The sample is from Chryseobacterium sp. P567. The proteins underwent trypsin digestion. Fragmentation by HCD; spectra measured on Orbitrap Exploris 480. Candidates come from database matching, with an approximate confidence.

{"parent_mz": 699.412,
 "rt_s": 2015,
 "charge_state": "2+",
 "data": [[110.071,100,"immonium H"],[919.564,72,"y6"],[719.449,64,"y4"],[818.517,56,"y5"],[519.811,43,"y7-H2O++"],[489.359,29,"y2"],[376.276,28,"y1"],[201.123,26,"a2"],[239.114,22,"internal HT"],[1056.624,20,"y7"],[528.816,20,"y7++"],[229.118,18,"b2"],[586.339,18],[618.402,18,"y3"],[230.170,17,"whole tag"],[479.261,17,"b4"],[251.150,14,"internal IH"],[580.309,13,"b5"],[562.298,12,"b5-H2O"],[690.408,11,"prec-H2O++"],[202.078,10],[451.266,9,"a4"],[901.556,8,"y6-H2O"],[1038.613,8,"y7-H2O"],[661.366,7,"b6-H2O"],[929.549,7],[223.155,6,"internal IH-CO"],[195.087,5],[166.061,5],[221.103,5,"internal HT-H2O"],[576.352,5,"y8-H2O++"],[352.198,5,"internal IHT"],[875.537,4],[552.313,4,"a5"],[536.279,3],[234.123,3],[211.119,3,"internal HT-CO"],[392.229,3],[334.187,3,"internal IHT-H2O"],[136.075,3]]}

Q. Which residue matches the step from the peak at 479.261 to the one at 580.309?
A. Gap: 101.048 | Match: threonine (T) | Residue mass: 101.048

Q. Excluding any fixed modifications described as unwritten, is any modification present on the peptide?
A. Yes, the peptide has a TMT 6/10/11-plex tag on K10.

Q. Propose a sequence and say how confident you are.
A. DIIHTVTELK[TMT6plex]
Assignment confidence: 0.99

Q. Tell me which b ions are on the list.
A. b2, b4 and b5.

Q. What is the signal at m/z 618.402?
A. Peak at m/z 618.402, assigned y3: the last 3 residues (ELK), charge 1+.

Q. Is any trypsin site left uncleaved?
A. Missed cleavages: none.